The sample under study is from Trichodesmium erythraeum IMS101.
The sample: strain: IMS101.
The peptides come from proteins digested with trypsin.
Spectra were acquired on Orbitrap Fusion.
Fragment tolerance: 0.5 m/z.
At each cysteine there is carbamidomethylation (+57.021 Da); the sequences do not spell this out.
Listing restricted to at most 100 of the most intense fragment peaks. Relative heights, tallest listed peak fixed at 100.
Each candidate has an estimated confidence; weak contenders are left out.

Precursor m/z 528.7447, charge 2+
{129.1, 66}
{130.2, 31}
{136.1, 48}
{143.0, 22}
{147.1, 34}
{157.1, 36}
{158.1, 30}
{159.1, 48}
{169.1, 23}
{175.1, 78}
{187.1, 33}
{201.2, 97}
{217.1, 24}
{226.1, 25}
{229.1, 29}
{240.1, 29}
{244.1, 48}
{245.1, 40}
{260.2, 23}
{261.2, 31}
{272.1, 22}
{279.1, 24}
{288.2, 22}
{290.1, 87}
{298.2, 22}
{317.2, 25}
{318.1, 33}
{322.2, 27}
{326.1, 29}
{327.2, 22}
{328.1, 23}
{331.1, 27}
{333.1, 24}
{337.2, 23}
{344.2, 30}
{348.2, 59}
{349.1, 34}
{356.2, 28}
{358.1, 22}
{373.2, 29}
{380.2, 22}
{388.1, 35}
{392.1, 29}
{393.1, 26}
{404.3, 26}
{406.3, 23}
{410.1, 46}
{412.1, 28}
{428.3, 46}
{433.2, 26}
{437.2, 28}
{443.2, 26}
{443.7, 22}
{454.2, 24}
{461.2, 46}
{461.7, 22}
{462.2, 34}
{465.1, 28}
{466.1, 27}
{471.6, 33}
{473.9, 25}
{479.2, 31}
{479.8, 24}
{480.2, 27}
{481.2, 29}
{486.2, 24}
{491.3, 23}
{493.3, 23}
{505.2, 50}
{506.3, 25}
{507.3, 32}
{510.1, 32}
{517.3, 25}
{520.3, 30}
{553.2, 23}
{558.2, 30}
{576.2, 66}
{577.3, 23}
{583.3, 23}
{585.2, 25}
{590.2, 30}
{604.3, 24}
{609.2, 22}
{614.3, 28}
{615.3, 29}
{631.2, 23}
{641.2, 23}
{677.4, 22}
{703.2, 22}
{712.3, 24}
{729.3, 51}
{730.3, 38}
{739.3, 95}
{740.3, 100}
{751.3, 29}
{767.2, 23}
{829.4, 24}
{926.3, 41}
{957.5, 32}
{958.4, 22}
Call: MWYDLSNK
P(correct): 0.99
Modified residues: none
Molecular formula: C48H69N11O14S
Matched intensity: 21%
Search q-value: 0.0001
Species: Trichodesmium erythraeum
Measured neutral mass: 1055.475 Da
Identified fragments: 147.1 is y1+; 261.2 is y2+; 348.2 is y3+; 461.2 is y4+; 576.2 is y5+; 739.3 is y6+; 318.1 is b2+; 481.2 is b3+; 129.1 is y1-H2O+; 331.1 is y3-NH3+; 290.1 is a2+; 136.1 is imm(Y); 159.1 is imm(W); 577.3 is y5+ iso1